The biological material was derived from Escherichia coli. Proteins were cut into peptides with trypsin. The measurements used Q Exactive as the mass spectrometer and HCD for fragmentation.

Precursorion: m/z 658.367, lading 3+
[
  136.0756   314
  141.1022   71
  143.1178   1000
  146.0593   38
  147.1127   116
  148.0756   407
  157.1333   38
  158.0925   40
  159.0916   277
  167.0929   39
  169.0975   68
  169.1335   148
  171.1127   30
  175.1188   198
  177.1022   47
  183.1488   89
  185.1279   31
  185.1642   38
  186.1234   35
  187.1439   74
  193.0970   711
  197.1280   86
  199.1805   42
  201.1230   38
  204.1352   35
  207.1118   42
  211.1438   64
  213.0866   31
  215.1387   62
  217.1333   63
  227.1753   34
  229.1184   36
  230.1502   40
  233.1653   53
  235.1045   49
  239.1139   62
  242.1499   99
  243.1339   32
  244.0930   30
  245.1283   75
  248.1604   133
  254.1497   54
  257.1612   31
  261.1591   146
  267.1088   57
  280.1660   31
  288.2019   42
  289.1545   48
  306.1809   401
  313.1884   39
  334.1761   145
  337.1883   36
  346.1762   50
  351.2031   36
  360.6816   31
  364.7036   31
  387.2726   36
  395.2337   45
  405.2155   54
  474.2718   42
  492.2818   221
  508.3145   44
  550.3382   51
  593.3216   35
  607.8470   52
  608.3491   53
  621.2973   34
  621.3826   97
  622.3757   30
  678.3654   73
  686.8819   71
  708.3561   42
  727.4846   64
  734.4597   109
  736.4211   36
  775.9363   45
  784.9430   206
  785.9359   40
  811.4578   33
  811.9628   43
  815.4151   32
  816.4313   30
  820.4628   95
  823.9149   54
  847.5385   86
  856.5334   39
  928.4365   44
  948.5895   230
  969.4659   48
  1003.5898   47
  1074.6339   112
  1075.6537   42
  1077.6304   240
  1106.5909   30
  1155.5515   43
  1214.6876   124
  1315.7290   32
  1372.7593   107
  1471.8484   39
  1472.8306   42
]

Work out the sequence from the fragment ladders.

At charge 3+, a precursor m/z of 658.367 gives a neutral mass of 1972.079 Da.

The y series is read from the C-terminus and starts from water plus a proton (19.018):
y1 175.1188: +156.1010 = R
y3 387.2726: +212.1538 = possibly L/I + V
y4 550.3382: +163.0656 = Y
y6 734.4597: +184.1215 = possibly A + L/I
y7 847.5385: +113.0788 = L/I
y8 948.5895: +101.0510 = T
y9 1077.6304: +129.0409 = E
y10 1214.6876: +137.0572 = H
y11 1315.7290: +101.0414 = T
y12 1372.7593: +57.0303 = G
From the last y ion to the whole peptide (MH+): 600.33 = a gap of unknown composition

b ions, from the N-terminus, starting at a proton (1.007):
b1 171.1127: +170.1054 = L/I with the terminal +57.02
b2 334.1761: +163.0634 = Y
b3 405.2155: +71.0394 = A

Between the cleavages of b 405.2155 and y 1372.7593, by the precursor mass: 196.12 = possibly P + V

Putting the steps together: (cam)-LYA(196.12 Da)GTHETL(184.1215 Da)Y(212.1538 Da)R. This is not a full sequence. Mass does not tell L from I, so L stands for either.

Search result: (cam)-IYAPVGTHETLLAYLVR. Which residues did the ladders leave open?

The gap of 196.12 is PV, calculated 196.121.
The gap of 184.1215 is LA, calculated 184.121.
The gap of 212.1538 is LV, calculated 212.152.
Its calculated mass is 1972.078 Da, and the precursor gives 1972.079.

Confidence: fairly confident
Interpreted peaks: y1+ (175.1188), y3+ (387.2726), y4+ (550.3382), y6+ (734.4597), y7+ (847.5385), y8+ (948.5895), y9+ (1077.6304), y10+ (1214.6876), y10++ (607.8470), y11+ (1315.7290), y12+ (1372.7593), y12++ (686.8819), y13++ (736.4211), y14++ (784.9430), y15++ (820.4628), b1+ (171.1127), b2+ (334.1761), b3+ (405.2155), y1-NH3+ (158.0925), y2-NH3+ (257.1612), y12-NH3++ (678.3654), y14-H2O++ (775.9363), y15-H2O++ (811.4578), a1+ (143.1178), a2+ (306.1809), int. AP-CO (141.1022), int. LA-CO (157.1333), int. AP (169.0975), int. PV-CO (169.1335), int. LA (185.1279), int. TL-CO (187.1439), int. PV (197.1280), int. LL-CO (199.1805), int. TL (215.1387), int. LL (227.1753), int. TH (239.1139), int. PVG (254.1497), int. HE (267.1088), int. PVGTHE (621.2973), imm Y (136.0756), y10++ isotope (608.3491), y15-H2O++ isotope (811.9628)